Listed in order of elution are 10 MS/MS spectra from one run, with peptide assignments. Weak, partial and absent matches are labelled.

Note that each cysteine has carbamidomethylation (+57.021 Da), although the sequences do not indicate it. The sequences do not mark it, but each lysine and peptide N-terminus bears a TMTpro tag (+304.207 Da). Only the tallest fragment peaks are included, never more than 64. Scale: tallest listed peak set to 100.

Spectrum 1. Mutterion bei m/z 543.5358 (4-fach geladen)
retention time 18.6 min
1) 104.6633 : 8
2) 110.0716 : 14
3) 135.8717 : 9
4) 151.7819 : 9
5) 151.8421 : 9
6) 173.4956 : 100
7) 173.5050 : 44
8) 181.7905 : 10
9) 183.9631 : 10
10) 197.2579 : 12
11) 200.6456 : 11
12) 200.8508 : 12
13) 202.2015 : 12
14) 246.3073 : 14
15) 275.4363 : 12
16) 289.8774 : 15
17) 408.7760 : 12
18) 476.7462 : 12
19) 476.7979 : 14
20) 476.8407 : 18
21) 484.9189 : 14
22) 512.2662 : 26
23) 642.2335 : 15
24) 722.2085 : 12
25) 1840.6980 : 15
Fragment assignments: no ion series assigned
Sequence: not identified
Precursor neutral mass: 2170.114 Da

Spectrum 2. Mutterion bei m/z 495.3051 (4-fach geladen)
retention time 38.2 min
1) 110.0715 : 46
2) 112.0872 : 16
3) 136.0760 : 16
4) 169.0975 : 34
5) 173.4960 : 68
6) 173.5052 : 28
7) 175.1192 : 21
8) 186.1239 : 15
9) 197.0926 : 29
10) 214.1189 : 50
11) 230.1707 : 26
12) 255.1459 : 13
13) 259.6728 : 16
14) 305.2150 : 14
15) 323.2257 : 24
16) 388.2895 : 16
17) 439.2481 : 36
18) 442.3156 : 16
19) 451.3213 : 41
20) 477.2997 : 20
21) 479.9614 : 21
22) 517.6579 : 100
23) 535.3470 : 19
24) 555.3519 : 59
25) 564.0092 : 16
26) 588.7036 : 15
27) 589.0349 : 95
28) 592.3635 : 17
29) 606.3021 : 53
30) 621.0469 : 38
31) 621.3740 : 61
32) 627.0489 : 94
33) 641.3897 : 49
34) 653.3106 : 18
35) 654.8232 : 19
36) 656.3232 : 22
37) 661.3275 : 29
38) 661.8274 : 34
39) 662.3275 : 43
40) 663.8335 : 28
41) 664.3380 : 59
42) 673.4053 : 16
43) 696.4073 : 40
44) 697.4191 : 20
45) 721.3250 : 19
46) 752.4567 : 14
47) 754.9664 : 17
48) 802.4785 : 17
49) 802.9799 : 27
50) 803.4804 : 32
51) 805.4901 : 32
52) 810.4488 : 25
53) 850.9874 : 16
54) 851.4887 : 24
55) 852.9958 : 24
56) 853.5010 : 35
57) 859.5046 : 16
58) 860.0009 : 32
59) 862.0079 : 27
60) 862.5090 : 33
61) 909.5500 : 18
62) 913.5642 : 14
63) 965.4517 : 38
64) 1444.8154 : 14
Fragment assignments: no ion series assigned
Sequence: no peptide assigned
Precursor neutral mass: 1977.191 Da

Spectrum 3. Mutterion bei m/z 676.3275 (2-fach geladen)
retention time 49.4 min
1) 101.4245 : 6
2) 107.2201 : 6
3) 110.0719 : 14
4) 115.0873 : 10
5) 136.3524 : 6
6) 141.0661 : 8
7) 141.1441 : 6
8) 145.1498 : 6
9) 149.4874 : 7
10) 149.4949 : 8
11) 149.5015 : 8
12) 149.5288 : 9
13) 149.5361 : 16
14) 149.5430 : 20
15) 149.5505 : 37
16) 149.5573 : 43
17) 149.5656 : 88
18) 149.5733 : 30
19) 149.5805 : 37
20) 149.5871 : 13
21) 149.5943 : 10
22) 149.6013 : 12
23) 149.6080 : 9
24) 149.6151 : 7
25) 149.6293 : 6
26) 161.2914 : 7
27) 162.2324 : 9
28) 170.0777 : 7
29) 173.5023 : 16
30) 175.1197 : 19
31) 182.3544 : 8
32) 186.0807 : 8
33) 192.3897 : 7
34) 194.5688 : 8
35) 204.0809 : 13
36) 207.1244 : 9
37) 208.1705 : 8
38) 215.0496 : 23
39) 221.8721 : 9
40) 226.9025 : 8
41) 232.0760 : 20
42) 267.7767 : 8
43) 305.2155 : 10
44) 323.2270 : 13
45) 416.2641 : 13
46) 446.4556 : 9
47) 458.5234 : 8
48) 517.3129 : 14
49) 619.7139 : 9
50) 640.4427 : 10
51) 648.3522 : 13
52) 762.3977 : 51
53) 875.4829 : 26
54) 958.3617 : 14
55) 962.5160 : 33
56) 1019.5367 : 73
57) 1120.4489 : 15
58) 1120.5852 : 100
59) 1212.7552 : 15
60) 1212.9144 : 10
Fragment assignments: no ion series assigned
Sequence: unassigned
Precursor neutral mass: 1350.640 Da

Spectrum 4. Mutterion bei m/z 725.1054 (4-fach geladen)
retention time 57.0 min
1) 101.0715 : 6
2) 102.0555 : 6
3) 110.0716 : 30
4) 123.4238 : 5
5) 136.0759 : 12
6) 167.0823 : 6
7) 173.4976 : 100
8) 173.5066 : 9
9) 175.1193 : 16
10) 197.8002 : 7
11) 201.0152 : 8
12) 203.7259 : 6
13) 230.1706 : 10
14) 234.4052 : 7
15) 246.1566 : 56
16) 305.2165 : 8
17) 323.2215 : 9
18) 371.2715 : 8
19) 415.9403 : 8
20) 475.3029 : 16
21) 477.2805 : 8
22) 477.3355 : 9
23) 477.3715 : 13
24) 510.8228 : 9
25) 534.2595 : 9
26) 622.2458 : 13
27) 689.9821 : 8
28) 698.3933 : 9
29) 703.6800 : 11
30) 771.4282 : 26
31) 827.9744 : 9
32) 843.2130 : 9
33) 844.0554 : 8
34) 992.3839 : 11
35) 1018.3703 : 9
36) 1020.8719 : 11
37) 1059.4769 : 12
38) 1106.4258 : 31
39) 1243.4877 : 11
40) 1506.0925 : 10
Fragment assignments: no ion series assigned
Sequence: no confident match
Precursor neutral mass: 2896.392 Da

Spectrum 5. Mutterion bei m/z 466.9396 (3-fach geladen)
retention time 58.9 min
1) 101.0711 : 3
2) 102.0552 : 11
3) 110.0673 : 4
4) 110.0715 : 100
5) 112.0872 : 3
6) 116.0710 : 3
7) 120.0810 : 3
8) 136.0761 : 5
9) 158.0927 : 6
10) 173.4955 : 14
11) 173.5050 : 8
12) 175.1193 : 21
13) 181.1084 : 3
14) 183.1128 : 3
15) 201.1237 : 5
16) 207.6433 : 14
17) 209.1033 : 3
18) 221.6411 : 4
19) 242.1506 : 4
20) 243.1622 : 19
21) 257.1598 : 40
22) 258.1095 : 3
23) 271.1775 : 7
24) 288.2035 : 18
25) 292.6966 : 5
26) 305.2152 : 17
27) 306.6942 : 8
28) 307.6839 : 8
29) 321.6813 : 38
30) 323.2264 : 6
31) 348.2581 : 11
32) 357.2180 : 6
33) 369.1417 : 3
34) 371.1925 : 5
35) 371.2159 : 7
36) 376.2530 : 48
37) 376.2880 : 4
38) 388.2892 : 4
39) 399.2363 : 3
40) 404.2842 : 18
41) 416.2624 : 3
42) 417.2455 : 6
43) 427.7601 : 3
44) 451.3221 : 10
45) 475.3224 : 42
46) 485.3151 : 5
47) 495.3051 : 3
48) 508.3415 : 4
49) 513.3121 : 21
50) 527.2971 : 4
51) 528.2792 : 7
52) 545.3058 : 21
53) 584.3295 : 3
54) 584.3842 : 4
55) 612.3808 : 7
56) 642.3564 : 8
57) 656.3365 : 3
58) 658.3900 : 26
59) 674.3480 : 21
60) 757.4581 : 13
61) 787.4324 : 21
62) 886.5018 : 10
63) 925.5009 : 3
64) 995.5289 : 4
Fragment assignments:
- 101.0711: immonium Q
- 102.0552: immonium E
- 110.0715: immonium H
- 112.0872: immonium R-NH3
- 158.0927: y_1-NH3
- 175.1193: y_1
- 242.1506: LQ internal
- 257.1598: b_2++
- 258.1095: QE internal
- 271.1775: y_2-NH3
- 288.2035: y_2
- 305.2152: intact tag
- 321.6813: b_3++
- 348.2581: a_1
- 371.1925: LQE internal
- 371.2159: b_4++
- 376.2530: b_1
- 399.2363: y_3-H2O
- 417.2455: y_3
- 427.7601: b_5++
- 485.3151: a_2
- 495.3051: b_2-H2O
- 513.3121: b_2
- 527.2971: y_4-H2O
- 528.2792: y_4-NH3
- 545.3058: y_4
- 642.3564: b_3
- 658.3900: y_5
- 757.4581: y_6
- 886.5018: y_7
Sequence: AHEVLQELR
Assignment confidence: 99%
Precursor neutral mass: 1397.797 Da

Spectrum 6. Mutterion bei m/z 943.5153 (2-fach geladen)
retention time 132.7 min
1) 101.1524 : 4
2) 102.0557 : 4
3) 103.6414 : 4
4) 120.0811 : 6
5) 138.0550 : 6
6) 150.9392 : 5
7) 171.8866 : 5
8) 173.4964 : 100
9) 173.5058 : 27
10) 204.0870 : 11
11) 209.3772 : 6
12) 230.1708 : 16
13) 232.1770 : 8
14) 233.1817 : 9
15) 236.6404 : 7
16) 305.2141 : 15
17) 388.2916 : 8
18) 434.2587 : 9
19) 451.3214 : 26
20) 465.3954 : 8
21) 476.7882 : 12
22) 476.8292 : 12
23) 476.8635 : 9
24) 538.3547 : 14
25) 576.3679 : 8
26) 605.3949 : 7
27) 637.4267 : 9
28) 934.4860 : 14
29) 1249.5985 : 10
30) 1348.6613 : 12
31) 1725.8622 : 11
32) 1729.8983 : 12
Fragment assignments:
- 102.0557: immonium E
- 305.2141: intact tag
- 434.2587: b_1
- 451.3214: y_1
- 538.3547: y_2
- 576.3679: a_3
- 637.4267: y_3
- 934.4860: b_6
- 1249.5985: b_8
- 1348.6613: b_9
Sequence: EGLQSDWEVSK
Assignment confidence: 75%
Also possible: other [25%]
Precursor neutral mass: 1885.016 Da

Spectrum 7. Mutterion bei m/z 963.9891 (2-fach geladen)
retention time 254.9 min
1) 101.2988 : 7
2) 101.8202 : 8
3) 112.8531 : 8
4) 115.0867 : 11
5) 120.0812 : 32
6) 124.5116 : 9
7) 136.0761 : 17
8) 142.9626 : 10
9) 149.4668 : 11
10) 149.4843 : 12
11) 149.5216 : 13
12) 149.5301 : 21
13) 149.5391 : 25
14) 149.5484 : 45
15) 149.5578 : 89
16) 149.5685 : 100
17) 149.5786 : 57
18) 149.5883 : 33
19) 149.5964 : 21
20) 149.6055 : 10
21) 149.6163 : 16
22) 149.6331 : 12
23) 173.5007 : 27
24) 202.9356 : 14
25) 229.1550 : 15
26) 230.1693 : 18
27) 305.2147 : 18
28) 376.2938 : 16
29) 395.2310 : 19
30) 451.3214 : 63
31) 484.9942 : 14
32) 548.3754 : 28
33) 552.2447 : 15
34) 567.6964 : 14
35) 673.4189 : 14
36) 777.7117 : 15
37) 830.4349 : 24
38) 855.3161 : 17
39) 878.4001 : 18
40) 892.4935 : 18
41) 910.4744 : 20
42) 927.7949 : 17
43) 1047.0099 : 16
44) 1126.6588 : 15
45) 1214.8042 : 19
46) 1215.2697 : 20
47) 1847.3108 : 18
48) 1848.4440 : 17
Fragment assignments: no ion series assigned
Sequence: not identified
Precursor neutral mass: 1925.964 Da

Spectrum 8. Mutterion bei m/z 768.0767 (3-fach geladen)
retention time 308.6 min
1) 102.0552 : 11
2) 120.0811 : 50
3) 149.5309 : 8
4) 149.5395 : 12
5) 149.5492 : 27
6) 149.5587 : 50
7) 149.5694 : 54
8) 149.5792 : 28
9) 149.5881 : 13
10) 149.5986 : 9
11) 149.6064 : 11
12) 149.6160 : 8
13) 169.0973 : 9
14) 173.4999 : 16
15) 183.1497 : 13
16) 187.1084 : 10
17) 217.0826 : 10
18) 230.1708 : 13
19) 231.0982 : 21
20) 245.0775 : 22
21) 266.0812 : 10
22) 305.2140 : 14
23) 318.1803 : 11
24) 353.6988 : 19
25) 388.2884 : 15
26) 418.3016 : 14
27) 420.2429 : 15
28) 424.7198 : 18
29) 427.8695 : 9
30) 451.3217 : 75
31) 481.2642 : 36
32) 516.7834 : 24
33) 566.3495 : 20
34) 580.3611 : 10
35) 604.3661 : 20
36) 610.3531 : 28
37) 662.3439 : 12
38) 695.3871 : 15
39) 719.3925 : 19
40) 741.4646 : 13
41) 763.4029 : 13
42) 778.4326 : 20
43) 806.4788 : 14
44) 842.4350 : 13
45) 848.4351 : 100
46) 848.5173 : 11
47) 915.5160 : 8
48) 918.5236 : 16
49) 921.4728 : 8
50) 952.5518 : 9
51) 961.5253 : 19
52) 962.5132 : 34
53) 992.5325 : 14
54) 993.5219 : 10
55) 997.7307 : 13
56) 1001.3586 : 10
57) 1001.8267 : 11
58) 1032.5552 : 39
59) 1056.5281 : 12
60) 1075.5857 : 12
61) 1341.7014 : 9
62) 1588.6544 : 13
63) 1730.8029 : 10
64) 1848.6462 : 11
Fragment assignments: no ion series assigned
Sequence: unassigned
Precursor neutral mass: 2301.208 Da
Several fragments fit a peptide of similar m/z: DLADELALVDVM[Oxidation]EDK, charge 3, m/z 767.41; its peaks: y_1 451.3217, y_2 566.3495, b_3 604.3661, y_3 695.3871, b_4 719.3925, b_5 848.4351, b_7 1032.5552

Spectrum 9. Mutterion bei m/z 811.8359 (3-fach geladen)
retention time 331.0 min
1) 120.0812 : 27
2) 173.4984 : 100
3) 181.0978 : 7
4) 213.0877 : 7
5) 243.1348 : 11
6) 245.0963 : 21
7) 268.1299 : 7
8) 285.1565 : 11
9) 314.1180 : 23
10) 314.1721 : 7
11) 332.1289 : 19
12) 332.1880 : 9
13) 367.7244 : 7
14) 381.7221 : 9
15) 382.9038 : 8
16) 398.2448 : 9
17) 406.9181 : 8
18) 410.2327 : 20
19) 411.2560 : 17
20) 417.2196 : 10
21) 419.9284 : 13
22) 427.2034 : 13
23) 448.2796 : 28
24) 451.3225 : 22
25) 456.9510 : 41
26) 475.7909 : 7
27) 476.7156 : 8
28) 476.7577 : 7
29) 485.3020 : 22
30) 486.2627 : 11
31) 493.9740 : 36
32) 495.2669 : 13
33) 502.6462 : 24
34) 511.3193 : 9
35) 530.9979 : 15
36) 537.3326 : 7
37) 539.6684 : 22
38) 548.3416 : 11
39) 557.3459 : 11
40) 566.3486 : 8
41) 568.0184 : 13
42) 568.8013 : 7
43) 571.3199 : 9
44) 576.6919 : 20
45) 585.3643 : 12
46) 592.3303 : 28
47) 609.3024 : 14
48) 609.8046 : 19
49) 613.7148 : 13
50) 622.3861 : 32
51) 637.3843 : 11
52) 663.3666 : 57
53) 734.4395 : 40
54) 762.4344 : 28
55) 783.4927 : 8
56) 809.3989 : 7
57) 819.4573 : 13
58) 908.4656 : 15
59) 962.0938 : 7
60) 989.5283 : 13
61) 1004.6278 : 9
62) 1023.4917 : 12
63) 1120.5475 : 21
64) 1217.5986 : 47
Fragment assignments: no ion series assigned
Sequence: unknown
Precursor neutral mass: 2432.486 Da

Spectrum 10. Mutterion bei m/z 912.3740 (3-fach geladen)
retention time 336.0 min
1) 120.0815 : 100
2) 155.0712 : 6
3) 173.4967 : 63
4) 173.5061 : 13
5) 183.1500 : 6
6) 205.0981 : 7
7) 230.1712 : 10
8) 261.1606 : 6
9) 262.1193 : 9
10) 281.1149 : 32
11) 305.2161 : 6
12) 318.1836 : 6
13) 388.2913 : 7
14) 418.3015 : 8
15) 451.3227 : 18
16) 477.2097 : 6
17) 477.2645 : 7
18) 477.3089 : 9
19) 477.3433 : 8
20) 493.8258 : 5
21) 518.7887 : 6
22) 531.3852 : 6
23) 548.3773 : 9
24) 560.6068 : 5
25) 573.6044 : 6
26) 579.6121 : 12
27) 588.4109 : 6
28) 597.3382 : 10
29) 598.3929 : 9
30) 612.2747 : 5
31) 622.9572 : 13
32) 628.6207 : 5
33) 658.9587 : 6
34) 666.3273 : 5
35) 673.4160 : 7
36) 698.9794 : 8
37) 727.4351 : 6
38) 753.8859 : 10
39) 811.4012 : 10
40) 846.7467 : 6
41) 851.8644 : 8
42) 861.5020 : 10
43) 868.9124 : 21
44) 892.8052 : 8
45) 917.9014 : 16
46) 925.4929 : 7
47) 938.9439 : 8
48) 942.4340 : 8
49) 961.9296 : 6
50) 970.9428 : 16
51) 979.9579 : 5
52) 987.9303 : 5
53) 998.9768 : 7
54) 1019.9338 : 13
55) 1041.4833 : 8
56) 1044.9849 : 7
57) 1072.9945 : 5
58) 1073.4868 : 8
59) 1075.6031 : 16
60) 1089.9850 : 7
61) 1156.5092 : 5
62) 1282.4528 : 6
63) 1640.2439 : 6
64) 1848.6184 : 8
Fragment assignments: no ion series assigned
Sequence: no reliable match
Precursor neutral mass: 2734.100 Da

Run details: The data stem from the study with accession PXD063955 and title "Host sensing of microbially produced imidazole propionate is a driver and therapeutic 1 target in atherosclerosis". Sample species: Mus musculus. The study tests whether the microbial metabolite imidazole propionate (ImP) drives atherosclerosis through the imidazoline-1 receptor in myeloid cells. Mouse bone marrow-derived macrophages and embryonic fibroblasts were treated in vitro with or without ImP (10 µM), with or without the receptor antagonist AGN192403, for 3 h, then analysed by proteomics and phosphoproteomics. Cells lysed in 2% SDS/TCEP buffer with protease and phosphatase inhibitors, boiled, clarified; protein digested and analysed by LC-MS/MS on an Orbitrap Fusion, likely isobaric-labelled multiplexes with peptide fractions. Proteolytic enzyme: trypsin. Note that the data were acquired on Orbitrap Fusion with HCD fragmentation.